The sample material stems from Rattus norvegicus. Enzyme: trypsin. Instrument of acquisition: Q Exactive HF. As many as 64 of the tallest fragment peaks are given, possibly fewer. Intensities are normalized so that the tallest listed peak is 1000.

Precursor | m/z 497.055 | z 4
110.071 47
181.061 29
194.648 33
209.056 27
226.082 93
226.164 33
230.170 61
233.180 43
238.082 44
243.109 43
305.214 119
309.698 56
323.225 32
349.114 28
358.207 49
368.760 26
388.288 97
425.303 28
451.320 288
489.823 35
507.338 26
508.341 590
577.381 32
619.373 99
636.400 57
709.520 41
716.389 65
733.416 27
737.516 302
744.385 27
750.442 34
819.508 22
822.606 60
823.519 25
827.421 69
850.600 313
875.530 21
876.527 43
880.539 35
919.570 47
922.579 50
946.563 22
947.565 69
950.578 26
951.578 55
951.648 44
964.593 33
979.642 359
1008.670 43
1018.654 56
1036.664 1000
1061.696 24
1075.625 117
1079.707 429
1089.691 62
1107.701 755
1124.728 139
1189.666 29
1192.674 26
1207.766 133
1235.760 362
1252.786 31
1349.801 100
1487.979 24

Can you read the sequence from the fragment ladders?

The 4+ precursor ion, m/z 497.055, has neutral mass 1984.191 Da.

y ions in order from the C-terminus, measured from water plus a proton (19.018):
y1 451.320: +432.302 = K(+304.21)
y2 508.341: +57.021 = G
y3 636.400: +128.059 = Q
y4 750.442: +114.042 = N
Spacing between the final y ion and MH+: 1234.76 = a gap (residues unknown)

With a proton (1.007) as the starting point, the b ladder from the N-terminus reads:
b1 737.516: +736.509 = K(+304.21) with the terminal +304.21
b2 850.600: +113.084 = L/I
b3 979.642: +129.042 = E
b4 1036.664: +57.022 = G
b5 1107.701: +71.037 = A
b6 1235.760: +128.059 = Q
b7 1349.801: +114.041 = N
Gap between the last b ion and the whole peptide (MH+, less water): 617.39 = a gap (residues unknown)

This spectrum was matched to [+304.2071]-K[+304.2071]IEGAQNQGK[+304.2071], which has a computed mass of 1984.189 Da. The steps do not tell L from I, so the letters chosen there are not shown by the ladders.

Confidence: almost certain
Fragment matches: {"y1^2+": 226.164, "internal QN": 243.109, "intact tag": 305.214, "y1": 451.320, "y2": 508.341, "y3-NH3": 619.373, "y3": 636.400, "a1": 709.520, "y4-NH3": 733.416, "b1": 737.516, "y4": 750.442, "a2": 822.606, "b2": 850.600, "a3": 951.648, "b3": 979.642, "a4": 1008.670, "b4-H2O": 1018.654, "b4": 1036.664, "a5": 1079.707, "b5-H2O": 1089.691, "b5": 1107.701, "a6": 1207.766, "b6": 1235.760, "b7": 1349.801}